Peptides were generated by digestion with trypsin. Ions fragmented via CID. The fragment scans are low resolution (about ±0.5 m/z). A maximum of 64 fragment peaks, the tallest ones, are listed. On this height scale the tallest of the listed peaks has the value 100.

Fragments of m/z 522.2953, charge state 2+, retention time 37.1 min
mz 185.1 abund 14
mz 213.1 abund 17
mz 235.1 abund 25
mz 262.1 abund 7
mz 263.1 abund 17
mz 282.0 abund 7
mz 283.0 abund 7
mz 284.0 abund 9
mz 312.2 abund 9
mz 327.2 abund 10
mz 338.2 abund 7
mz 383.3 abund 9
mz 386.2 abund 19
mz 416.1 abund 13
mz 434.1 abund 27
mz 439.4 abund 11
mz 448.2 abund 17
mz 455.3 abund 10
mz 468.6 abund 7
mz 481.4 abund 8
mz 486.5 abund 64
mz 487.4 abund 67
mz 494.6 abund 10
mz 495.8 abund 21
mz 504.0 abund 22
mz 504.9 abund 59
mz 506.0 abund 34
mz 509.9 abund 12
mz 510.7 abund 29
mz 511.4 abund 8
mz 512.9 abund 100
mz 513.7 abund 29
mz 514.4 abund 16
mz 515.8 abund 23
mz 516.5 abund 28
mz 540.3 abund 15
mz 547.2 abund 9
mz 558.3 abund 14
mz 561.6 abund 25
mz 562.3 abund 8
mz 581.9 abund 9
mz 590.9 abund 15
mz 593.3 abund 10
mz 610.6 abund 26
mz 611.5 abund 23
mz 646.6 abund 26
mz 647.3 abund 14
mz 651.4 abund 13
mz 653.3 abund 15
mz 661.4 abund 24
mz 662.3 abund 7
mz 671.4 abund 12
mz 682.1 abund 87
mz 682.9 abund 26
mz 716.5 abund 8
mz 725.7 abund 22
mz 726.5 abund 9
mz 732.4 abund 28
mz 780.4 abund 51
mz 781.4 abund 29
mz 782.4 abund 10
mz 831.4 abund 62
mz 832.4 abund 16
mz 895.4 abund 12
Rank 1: LVVANIGDSR
Match confidence: high
Close rivals: none close
Mods: none
Molecular formula: C44H78N14O15
Theoretical neutral mass: 1042.5771 Da
Intensity explained: 24%
Bond coverage: 6 of 9
Order not fixed by the main ion series: L1-V2, G7-D8, S9-R10
Matched peaks:
mz 185.1 abund 14 a2
mz 213.1 abund 17 b2
mz 235.1 abund 25 unassigned
mz 262.1 abund 7 y2
mz 263.1 abund 17 unassigned
mz 282.0 abund 7 unassigned
mz 283.0 abund 7 unassigned
mz 284.0 abund 9 unassigned
mz 312.2 abund 9 b3
mz 327.2 abund 10 unassigned
mz 338.2 abund 7 unassigned
mz 383.3 abund 9 b4
mz 386.2 abund 19 unassigned
mz 416.1 abund 13 unassigned
mz 434.1 abund 27 y4
mz 439.4 abund 11 unassigned
mz 448.2 abund 17 unassigned
mz 455.3 abund 10 unassigned
mz 468.6 abund 7 unassigned
mz 481.4 abund 8 unassigned
mz 486.5 abund 64 unassigned
mz 487.4 abund 67 unassigned
mz 494.6 abund 10 unassigned
mz 495.8 abund 21 unassigned
mz 504.0 abund 22 unassigned
mz 504.9 abund 59 unassigned
mz 506.0 abund 34 unassigned
mz 509.9 abund 12 unassigned
mz 510.7 abund 29 unassigned
mz 511.4 abund 8 unassigned
mz 512.9 abund 100 p-H2O^2
mz 513.7 abund 29 unassigned
mz 514.4 abund 16 unassigned
mz 515.8 abund 23 unassigned
mz 516.5 abund 28 unassigned
mz 540.3 abund 15 unassigned
mz 547.2 abund 9 y5
mz 558.3 abund 14 unassigned
mz 561.6 abund 25 unassigned
mz 562.3 abund 8 unassigned
mz 581.9 abund 9 unassigned
mz 590.9 abund 15 unassigned
mz 593.3 abund 10 unassigned
mz 610.6 abund 26 unassigned
mz 611.5 abund 23 unassigned
mz 646.6 abund 26 unassigned
mz 647.3 abund 14 unassigned
mz 651.4 abund 13 unassigned
mz 653.3 abund 15 unassigned
mz 661.4 abund 24 y6
mz 662.3 abund 7 y6+i
mz 671.4 abund 12 unassigned
mz 682.1 abund 87 unassigned
mz 682.9 abund 26 unassigned
mz 716.5 abund 8 unassigned
mz 725.7 abund 22 unassigned
mz 726.5 abund 9 unassigned
mz 732.4 abund 28 y7
mz 780.4 abund 51 unassigned
mz 781.4 abund 29 unassigned
mz 782.4 abund 10 unassigned
mz 831.4 abund 62 y8
mz 832.4 abund 16 y8+i
mz 895.4 abund 12 unassigned